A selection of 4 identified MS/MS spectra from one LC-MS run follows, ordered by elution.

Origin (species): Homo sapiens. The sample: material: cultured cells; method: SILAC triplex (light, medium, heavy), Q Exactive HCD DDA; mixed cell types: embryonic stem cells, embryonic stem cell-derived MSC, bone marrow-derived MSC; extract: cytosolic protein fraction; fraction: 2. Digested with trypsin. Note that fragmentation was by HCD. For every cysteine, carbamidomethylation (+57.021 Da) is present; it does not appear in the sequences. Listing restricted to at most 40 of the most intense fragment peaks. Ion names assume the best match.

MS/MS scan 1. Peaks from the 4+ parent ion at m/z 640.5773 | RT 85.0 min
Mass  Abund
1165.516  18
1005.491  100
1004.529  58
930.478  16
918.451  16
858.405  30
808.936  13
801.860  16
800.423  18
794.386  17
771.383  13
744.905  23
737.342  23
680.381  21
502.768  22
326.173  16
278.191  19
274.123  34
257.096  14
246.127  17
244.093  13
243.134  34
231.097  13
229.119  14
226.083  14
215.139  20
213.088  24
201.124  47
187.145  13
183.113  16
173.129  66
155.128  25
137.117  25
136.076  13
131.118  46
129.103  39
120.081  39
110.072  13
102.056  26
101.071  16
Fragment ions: 794.386 y7, 1004.529 y9, 502.768 y9++, 680.381 y13++, 744.905 y14++, 808.936 y15++, 231.097 b2, 800.423 y15-NH3++, 213.088 b2-H2O, 326.173 b3-H2O, 102.056 a1, 226.083 internal EGG-H2O, 244.093 internal EGG, 101.071 immonium Q, 110.072 immonium H
Match: ETLEVENQQEGGLKPLAQEHGPR
Confidence: strong, 90%
Monoisotopic mass: 2558.2725 Da
Precursor error: +3.0 ppm
Matched intensity: 30%
Bonds covered: 6 of 22
Order taken from the database: E1-T2, L3-Q8, G11-K14, P15-L16, A17-R23

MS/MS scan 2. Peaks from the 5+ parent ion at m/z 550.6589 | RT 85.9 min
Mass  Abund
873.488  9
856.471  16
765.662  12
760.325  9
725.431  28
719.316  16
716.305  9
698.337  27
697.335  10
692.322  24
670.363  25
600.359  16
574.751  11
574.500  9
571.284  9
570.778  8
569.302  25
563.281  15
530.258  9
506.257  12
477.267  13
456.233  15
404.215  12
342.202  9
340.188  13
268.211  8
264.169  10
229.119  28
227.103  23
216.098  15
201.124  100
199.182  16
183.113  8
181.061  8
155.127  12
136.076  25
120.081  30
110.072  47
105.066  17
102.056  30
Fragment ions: 456.233 y4, 670.363 y6, 404.215 y7++, 506.257 y9++, 570.778 y10++, 765.662 y20+++, 229.119 b2, 342.202 b3, 201.124 a2, 102.056 immonium E, 110.072 immonium H, 120.081 immonium F, 571.284 y10++ 13C
Match: DILIGHERDDDNSEEGFHTIHSGR
Confidence: strong, 90%
Monoisotopic mass: 2748.2488 Da
Precursor error: +3.4 ppm
Matched intensity: 46%
Bonds covered: 8 of 23
Order taken from the database: D1-I2, G5-E14, G16-F17, T19-I20, H21-R24

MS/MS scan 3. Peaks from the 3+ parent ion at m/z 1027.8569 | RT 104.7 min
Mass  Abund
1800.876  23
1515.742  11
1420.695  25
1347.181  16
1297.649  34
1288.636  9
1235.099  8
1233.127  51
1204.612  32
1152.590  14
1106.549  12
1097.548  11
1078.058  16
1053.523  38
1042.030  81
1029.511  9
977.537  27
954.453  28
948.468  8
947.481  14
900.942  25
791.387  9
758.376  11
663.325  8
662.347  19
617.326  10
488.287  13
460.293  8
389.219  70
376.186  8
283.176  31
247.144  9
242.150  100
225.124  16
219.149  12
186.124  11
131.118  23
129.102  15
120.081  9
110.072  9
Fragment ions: 662.347 y6, 791.387 y7, 954.453 y8, 1053.523 y9, 1152.590 y10, 1515.742 y13, 758.376 y13++, 1800.876 y16, 900.942 y16++, 1042.030 y19++, 1106.549 y20++, 1204.612 y22++, 1233.127 y23++, 1297.649 y24++, 1347.181 y25++, 947.481 y26+++, 242.150 b2, 389.219 b3, 488.287 b4, 617.326 b5, 1097.548 y20-H2O++, 1288.636 y24-H2O++, 225.124 b2-NH3, 460.293 a4, 186.124 internal GK, 219.149 internal FV-CO, 247.144 internal FV, 283.176 internal PGK, 376.186 internal FVE, 110.072 immonium H, 120.081 immonium F
Match: IQFVEGPVEPGKPTSPEHVVYEGETVTR
Confidence: very strong, 99%
Monoisotopic mass: 3080.5455 Da
Precursor error: +1.1 ppm
Matched intensity: 84%
Bonds covered: 14 of 27
Order taken from the database: I1-Q2, P7-V8, P10-K12, P13-S15, P16-H18, G23-R28

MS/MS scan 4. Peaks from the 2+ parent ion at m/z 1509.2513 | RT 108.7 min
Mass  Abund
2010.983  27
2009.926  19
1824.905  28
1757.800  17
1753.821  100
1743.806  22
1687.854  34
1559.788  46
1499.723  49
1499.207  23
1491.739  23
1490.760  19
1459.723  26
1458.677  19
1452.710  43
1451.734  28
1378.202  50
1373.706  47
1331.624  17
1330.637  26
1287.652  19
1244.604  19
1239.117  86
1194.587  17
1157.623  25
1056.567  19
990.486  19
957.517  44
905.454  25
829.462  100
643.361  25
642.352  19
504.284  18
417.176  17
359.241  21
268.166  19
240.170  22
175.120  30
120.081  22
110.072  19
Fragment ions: 175.120 y1, 359.241 y3, 829.462 y7, 957.517 y8, 1056.567 y9, 1157.623 y10, 1373.706 y12, 1559.788 y13, 1687.854 y14, 1824.905 y15, 1244.604 y21++, 1378.202 y24++, 1451.734 y25++, 417.176 b4, 1330.637 b12, 1458.677 b13, 990.486 b9-H2O, 268.166 internal PGI, 110.072 immonium H, 120.081 immonium F
Match: DFPGIYTTINAHQWSETVQPIMEALR
Confidence: very strong, 99%
Monoisotopic mass: 3016.4753 Da
Precursor error: +4.2 ppm
Matched intensity: 51%
Bonds covered: 14 of 25
Order taken from the database: P3-G4, Y6-A11, S15-E16, P20-E23, A24-L25